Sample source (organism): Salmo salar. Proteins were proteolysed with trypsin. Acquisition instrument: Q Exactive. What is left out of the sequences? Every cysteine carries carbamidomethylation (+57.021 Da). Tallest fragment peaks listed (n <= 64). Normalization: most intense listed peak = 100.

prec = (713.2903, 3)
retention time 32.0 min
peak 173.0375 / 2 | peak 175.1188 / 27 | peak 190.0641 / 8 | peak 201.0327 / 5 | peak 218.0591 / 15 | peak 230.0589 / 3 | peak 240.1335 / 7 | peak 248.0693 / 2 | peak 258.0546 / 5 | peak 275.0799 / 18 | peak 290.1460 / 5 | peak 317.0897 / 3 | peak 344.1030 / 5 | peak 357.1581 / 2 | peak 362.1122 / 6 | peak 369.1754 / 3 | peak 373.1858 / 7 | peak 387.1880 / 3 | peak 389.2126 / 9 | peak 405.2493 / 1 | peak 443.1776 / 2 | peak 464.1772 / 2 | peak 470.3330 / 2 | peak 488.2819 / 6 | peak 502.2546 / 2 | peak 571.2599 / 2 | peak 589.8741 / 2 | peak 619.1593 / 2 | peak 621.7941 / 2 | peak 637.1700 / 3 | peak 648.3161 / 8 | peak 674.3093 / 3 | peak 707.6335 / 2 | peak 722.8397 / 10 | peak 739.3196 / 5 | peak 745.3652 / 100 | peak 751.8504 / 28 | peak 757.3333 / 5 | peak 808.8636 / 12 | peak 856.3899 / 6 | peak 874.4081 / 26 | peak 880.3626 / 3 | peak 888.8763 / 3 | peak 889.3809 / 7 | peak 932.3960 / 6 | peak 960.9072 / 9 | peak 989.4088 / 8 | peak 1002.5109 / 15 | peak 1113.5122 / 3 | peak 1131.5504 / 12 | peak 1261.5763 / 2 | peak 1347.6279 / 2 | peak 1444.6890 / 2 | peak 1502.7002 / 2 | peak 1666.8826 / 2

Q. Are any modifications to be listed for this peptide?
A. No.

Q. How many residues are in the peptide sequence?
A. Number of residues: 19.

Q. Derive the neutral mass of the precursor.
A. Subtract 1.00728 from the m/z and multiply the result by 3: 2136.849 Da.

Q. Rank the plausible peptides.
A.
1. CGGSCDGPSEEKEPCVVDR: high

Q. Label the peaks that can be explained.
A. y1 (175.12), a2 (190.06), b2 (218.06), SC-18 internal (230.06), SC internal (248.07), b3 (275.08), y2 (290.15), b4-18 (344.10), PCV internal (357.16), b4 (362.11), EEK-18 internal (369.18), y6^2+ (373.19), EEK internal (387.19), y3 (389.21), PSEE internal (443.18), y4 (488.28), b6-18 (619.16), y10-18^2+ (621.79), b6 (637.17), y5 (648.32), y11^2+ (674.31), y12^2+ (722.84), y6 (745.37), y14^2+ (808.86), y7-18 (856.39), y7 (874.41), y15-17^2+ (880.36), y15^2+ (888.88), y16^2+ (932.40), y17^2+ (960.91), y18^2+ (989.41), y8 (1002.51), y9 (1131.55), y11 (1347.63)

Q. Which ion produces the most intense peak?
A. Peak m/z 745.3652 -> y6: the last 6 residues (PCVVDR), charge 1+.